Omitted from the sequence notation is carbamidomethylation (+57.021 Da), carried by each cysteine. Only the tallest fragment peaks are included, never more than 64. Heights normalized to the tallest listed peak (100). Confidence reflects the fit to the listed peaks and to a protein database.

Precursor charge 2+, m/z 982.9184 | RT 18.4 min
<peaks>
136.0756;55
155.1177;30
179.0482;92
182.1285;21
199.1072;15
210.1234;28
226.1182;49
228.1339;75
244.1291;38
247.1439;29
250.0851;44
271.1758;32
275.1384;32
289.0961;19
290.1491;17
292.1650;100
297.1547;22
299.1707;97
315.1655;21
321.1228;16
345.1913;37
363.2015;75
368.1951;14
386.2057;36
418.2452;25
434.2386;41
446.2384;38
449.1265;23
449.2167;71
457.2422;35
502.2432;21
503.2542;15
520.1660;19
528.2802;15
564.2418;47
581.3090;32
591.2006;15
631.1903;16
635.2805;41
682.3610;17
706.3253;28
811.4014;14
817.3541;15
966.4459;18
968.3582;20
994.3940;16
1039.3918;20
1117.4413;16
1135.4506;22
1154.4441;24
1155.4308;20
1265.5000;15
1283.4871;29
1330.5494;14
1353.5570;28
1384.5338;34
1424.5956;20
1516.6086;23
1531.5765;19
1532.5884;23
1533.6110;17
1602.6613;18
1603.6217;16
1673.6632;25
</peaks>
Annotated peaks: Y immonium = 136.0756, y1 = 179.0482, int. DK = 244.1291, y2 = 250.0851, int. KAA = 271.1758, b2-NH3 = 275.1384, int. CQ = 289.0961, int. AAF = 290.1491, b2 = 292.1650, int. ADK = 315.1655, y3 = 321.1228, b3-H2O = 345.1913, b3 = 363.2015, int. AADK = 386.2057, int. KAAF = 418.2452, b4 = 434.2386, int. CCQ = 449.1265, y4 = 449.2167, int. CCQA = 520.1660, y5 = 564.2418, b5 = 581.3090, y6 = 635.2805, b6 = 682.3610, y7 = 706.3253, b7 = 811.4014, y8-NH3 = 817.3541, y9 = 994.3940, y10 = 1154.4441, y11 = 1283.4871, b11 = 1330.5494, y12 = 1384.5338, b13 = 1516.6086, y13 = 1531.5765, y13 iso1 = 1532.5884, y14 = 1602.6613, y15 = 1673.6632
Potential peptides:
* YKAAFTECCQAADKAAC | confident
Precursor error: -0.2 ppm | Matched intensity: 62% | Bond coverage: 14 of 16 | Species: Homo sapiens | Neutral mass: 1963.822 Da | Order taken from the database: Y1-K2, C9-Q10

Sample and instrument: Species: Homo sapiens. Experimental condition: material: lung tissue; clinical group: lung squamous cell carcinoma tumor; method: label-free LC-MS/MS, Q Exactive, basic reversed-phase fractionation; fraction: bRPLC fraction 07. These are HCD spectra.